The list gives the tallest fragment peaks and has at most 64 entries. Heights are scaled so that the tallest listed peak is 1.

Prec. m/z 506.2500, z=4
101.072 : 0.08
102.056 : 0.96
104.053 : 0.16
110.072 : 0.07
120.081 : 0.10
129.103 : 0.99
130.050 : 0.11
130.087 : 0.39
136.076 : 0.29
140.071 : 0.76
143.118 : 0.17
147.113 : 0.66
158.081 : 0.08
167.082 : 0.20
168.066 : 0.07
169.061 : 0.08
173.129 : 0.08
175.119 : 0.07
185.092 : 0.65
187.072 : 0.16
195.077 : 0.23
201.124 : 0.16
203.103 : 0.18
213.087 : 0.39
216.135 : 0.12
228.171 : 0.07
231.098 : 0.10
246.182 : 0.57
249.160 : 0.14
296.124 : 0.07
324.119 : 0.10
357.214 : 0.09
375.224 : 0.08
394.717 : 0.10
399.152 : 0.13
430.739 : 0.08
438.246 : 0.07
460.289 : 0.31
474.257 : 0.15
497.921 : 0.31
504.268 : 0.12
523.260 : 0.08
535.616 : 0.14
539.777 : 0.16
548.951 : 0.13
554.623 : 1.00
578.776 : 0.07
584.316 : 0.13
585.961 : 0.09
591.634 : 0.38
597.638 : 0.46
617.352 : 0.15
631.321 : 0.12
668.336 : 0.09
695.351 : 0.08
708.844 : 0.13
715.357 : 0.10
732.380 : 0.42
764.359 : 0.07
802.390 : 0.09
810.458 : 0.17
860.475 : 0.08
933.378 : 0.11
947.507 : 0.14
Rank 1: ETEGLRQ[Deamidated]EMSKDLEEVK - 80%; or ETEGLRQEMSKDLEEVK isolated at M+1 - 20%
A deamidated peptide is hard to tell from a heavier isotope of the unmodified one.
Protein: Apolipoprotein A-I (APOA1, P02647)
Protein's organism: Homo sapiens
Assignments, assuming the first: y1-H2O 129.103, a1 102.056, y1 147.113, y2 246.182, y6 732.380, b2-H2O 213.087, y1-NH3 130.087, a2 203.103, y9²⁺ 539.777, imm. M 104.053, y5 617.352, y8²⁺ 474.257, y8 947.507, b4-H2O 399.152, y4 504.268, y6-NH3 715.357, b2 231.098, b6-H2O 668.336, y3-H2O 357.214, y7 860.475, y7²⁺ 430.739, y3 375.224, y2-H2O 228.171

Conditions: Organism: Homo sapiens. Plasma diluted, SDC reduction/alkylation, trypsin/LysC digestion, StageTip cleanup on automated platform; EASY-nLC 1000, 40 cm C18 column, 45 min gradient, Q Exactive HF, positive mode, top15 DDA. Sample details: material: blood plasma; clinical group: obesity; extract: undepleted plasma digest. The digesting enzyme was trypsin. Precursors were fragmented using HCD.